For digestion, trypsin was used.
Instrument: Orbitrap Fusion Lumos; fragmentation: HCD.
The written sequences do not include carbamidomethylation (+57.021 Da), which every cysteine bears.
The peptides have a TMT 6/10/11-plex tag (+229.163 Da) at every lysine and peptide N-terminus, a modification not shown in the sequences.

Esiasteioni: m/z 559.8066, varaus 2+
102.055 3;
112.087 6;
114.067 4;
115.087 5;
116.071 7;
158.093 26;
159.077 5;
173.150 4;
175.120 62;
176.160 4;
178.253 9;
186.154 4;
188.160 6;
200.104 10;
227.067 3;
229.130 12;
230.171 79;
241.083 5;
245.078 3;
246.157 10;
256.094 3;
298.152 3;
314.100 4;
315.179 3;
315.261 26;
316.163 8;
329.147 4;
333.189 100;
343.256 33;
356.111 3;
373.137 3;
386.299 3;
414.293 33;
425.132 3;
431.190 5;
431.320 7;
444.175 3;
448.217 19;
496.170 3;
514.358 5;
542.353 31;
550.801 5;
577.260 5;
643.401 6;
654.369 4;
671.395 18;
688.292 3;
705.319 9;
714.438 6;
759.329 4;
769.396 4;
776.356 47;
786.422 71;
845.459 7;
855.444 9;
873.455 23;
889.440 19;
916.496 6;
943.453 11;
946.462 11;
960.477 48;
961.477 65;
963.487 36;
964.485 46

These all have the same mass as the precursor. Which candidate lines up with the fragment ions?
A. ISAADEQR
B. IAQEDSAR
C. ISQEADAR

Answer: B

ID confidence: secure, 99%
Interpreted peaks: 175.12 is y1, 246.16 is y2, 333.19 is y3, 448.22 is y4, 577.26 is y5, 705.32 is y6, 776.36 is y7, 343.26 is b1, 414.29 is b2, 542.35 is b3, 671.40 is b4, 786.42 is b5, 873.46 is b6, 158.09 is y1-NH3, 229.13 is y2-NH3, 315.18 is y3-H2O, 316.16 is y3-NH3, 431.19 is y4-NH3, 688.29 is y6-NH3, 759.33 is y7-NH3, 654.37 is b4-NH3, 769.40 is b5-NH3, 855.44 is b6-H2O, 315.26 is a1, 386.30 is a2, 514.36 is a3, 643.40 is a4, 845.46 is a6, 550.80 is p-H2O++, 159.08 is SA internal, 200.10 is AQ internal, 227.07 is ED-H2O internal, 245.08 is ED internal, 329.15 is AQE internal, 373.14 is QED internal, 444.18 is AQED internal, 102.06 is Imm-E, 112.09 is Imm-R-NH3, 230.17 is tag ion